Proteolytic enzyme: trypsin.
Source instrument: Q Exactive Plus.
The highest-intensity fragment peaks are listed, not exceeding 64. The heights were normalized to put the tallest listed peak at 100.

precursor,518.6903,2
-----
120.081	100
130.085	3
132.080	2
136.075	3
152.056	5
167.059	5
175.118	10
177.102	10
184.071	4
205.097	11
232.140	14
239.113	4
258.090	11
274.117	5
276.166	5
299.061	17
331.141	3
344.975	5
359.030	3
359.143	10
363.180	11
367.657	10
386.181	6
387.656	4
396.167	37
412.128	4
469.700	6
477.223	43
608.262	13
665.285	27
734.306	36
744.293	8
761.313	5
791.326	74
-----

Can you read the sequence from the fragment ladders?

A precursor at m/z 518.6903 with charge 2+ means a neutral mass of 1035.366 Da.

y series read C-terminus first; origin at water plus a proton (19.018):
y1 175.118: +156.100 = R
y2 232.140: +57.022 = G
y3 363.180: +131.040 = M
y4 477.223: +114.043 = N
y5 608.262: +131.039 = M
y6 665.285: +57.023 = G
Last y ion to MH+: 371.09 = a gap, left open

From these steps alone: [gap 371.09]GMNMGR.

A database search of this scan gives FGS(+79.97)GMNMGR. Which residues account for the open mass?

FGS(+79.97) accounts for the 371.09 gap (calc. 371.088).
Calculated mass 1035.367 Da; observed 1035.366 Da.

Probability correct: 99%
Identified fragments: 120.081: F immonium; 791.326: y8-H3PO4; 477.223: y4; 396.167: y8-H3PO4 2+; 734.306: y7-H3PO4; 665.285: y6; 232.140: y2; 608.262: y5; 363.180: y3; 205.097: b2; 367.657: y7-H3PO4 2+; 177.102: a2; 175.118: y1; 469.700: precursor-H3PO4 2+; 274.117: b3-H3PO4; 239.113: y4 2+; 331.141: b4-H3PO4